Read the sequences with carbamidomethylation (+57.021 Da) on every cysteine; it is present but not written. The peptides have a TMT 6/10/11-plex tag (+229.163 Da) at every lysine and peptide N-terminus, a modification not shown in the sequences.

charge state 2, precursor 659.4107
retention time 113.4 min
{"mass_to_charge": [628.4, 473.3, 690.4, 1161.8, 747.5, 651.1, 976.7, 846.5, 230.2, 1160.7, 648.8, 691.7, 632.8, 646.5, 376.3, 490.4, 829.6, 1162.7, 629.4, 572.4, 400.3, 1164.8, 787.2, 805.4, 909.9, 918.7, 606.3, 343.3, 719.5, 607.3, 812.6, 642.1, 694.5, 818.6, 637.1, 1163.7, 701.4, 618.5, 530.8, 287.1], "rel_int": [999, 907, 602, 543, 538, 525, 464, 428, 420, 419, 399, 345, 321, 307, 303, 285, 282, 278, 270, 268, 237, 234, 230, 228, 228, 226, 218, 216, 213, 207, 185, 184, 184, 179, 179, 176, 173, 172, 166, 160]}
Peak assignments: {"287.1": "b1", "376.3": "y1", "400.3": "b2", "473.3": "y2-NH3", "490.4": "y2", "628.4": "b4", "629.4": "b4 iso1", "690.4": "y4", "805.4": "y5", "918.7": "y6"}
Interpretation: GLIDLSNK (0.99)
Modified residues: only the fixed ones
Molecular formula: C53[13C]8H106N12[15N]2O17
Precursor mass error: -0.1 ppm
Matched intensity: 33%
Cleavages seen: 6 of 7
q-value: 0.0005
Protein match: Protein ELYS (AHCTF1, Q8WYP5)
Observed mass: 1316.807 Da
Residues whose order the peaks leave open: L5-S6

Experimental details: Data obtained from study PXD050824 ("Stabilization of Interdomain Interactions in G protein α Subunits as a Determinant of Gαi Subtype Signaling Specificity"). Species: Homo sapiens. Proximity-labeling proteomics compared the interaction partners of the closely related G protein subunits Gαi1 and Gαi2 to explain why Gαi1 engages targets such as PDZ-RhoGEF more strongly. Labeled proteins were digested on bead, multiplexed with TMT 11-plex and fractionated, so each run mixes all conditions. Digestion enzyme: trypsin. Acquired on Orbitrap Fusion with CID. Fragments were measured at unit resolution, so match them within 0.5 m/z.